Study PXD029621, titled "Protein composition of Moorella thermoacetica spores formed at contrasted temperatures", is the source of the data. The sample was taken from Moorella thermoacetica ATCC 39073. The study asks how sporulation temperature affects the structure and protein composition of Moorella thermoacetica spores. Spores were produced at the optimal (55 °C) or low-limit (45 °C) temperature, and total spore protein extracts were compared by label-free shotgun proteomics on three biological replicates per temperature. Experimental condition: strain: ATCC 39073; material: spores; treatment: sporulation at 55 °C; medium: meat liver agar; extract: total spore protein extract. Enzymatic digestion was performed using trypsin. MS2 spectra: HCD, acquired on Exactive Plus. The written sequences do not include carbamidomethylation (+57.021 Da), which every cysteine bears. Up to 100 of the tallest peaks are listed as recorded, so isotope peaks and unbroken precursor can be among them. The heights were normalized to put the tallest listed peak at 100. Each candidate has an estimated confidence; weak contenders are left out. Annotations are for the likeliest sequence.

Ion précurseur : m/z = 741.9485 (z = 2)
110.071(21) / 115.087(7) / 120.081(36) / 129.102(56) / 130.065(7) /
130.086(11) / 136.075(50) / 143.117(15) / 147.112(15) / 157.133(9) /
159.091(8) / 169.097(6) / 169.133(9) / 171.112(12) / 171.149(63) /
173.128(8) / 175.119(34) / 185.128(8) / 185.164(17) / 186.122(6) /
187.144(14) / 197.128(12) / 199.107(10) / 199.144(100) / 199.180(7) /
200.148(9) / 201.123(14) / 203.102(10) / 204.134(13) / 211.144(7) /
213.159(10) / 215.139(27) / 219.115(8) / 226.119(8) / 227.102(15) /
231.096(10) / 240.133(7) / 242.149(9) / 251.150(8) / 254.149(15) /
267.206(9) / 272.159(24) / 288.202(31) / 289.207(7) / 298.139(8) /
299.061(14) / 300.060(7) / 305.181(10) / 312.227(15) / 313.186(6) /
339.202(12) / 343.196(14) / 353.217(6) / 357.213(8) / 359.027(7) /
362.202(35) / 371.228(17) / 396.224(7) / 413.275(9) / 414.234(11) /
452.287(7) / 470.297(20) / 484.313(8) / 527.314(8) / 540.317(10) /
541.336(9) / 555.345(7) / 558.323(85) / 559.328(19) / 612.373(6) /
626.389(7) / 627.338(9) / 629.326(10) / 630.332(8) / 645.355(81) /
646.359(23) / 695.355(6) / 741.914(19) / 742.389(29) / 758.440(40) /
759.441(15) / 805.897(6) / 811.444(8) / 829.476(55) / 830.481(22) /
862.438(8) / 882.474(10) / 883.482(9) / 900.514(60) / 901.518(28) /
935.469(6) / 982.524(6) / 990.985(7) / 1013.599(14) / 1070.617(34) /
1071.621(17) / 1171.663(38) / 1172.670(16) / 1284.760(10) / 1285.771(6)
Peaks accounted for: y1-18 129.102, y1-17 130.086, internal-GL-28 143.117, y1 147.112, internal-LA-28 157.133, internal-PV-28 169.133, internal-GL 171.112, a2 171.149, internal-IS-28 173.128, internal-LA 185.128, internal-VI-28 185.164, y2-18 186.122, internal-IT-28 187.144, internal-PV 197.128, b2 199.144, b2 iso1 200.148, internal-IS 201.123, y2 204.134, internal-VI 213.159, internal-IT 215.139, internal-GLA 242.149, internal-PVG 254.149, internal-ITG 272.159, y3 305.181, b3 312.227, internal-GLAA 313.186, internal-TGLA 343.196, y4 362.202, internal-VITG 371.228, b4 413.275, b5-18 452.287, b5 470.297, y6-18 540.317, y6 558.323, y6 iso1 559.328, y7 645.355, y7 iso1 646.359, y8 758.440, y8 iso1 759.441, y9 829.476, y9 iso1 830.481, y10 900.514, y10 iso1 901.518, y11 1013.599, y12 1070.617, y12 iso1 1071.621, y13 1171.663, y13 iso1 1172.670, y14 1284.760, y14 iso1 1285.771
Peptide call: VVITGLAAISPVGTGK
Assignment confidence: almost certain
Modifications: none
Chemical formula: C67H119N17O20
Measured neutral mass: 1481.882 Da
Stretches of unproven order: P11-V12